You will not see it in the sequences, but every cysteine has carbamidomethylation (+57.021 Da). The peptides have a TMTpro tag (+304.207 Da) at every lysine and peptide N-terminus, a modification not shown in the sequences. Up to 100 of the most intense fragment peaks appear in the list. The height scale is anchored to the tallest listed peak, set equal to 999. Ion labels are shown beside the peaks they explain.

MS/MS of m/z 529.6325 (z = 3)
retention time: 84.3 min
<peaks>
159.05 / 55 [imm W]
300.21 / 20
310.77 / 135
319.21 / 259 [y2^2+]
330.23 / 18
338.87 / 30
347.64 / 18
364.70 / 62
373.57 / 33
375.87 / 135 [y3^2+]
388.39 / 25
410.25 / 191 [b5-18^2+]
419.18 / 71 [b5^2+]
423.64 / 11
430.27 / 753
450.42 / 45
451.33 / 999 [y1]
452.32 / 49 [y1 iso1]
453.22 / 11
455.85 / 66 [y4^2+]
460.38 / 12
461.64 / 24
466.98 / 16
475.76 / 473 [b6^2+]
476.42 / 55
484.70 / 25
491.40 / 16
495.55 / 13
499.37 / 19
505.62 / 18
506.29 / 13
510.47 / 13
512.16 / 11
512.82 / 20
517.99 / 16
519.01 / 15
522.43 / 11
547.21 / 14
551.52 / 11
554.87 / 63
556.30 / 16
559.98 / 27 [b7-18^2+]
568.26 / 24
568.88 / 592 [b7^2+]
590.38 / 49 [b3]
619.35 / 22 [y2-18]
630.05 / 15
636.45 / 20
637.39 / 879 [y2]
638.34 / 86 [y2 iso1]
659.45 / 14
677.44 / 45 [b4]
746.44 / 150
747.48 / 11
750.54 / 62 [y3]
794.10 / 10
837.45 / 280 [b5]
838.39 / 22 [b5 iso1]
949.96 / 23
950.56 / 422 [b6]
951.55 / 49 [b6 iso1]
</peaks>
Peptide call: ADVSCLWK [0.99]
Molecular formula: C59[13C]14H117N13[15N]4O19S; Theoretical neutral mass: 1585.8783 Da; Intensity explained: 73%; Backbone bonds with an ion: 5 of 7; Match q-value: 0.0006; Source protein: Superkiller complex protein 3 (SKIC3, Q6PGP7); Taxon: Homo sapiens; Residues the ladder does not order: A1-V3

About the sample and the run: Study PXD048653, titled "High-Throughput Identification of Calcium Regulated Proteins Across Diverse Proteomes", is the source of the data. Taxon: Homo sapiens. Experimental condition: strain: HEK293T; material: cell lysate, soluble fraction after heating; treatment: thermal gradient 42-62 °C (PISA); fraction: 2. Proteins were subjected to digestion with trypsin. Measured on Orbitrap Eclipse (CID). Expect fragment mass errors of up to 0.5 m/z.